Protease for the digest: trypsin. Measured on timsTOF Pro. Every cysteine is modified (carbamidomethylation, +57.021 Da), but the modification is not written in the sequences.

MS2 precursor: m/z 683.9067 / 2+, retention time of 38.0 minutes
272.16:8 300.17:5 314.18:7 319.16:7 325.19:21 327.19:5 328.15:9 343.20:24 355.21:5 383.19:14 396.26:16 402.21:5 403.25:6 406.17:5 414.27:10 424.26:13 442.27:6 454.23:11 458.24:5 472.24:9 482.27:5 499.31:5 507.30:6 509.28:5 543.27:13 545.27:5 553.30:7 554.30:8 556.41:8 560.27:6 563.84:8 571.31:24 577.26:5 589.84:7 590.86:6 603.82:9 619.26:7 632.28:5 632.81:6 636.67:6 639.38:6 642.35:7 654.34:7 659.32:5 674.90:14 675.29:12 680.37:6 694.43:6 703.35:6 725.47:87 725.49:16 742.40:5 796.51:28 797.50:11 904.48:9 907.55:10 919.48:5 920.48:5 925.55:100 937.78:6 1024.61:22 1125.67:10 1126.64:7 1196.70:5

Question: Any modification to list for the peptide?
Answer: Negative.

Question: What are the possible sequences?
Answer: AVATVEAPILQVR, probability 0.99

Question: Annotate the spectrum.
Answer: 272.16 -> int(VAT), 325.19 -> b4-H2O, 343.20 -> b4, 414.27 -> a5, 424.26 -> b5-H2O, 442.27 -> b5, 553.30 -> b6-H2O, 571.31 -> b6, 589.84 -> y11-H2O++, 639.38 -> y12-H2O++, 642.35 -> b7, 674.90 -> precursor-H2O++, 725.47 -> y6, 796.51 -> y7, 925.55 -> y8, 1024.61 -> y9, 1125.67 -> y10, 1196.70 -> y11

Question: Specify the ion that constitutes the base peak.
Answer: The peak at m/z 925.55 is the ion y8, which here means the last 8 residues (EAPILQVR), charge 1+.

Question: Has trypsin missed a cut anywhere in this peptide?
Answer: The peptide contains none.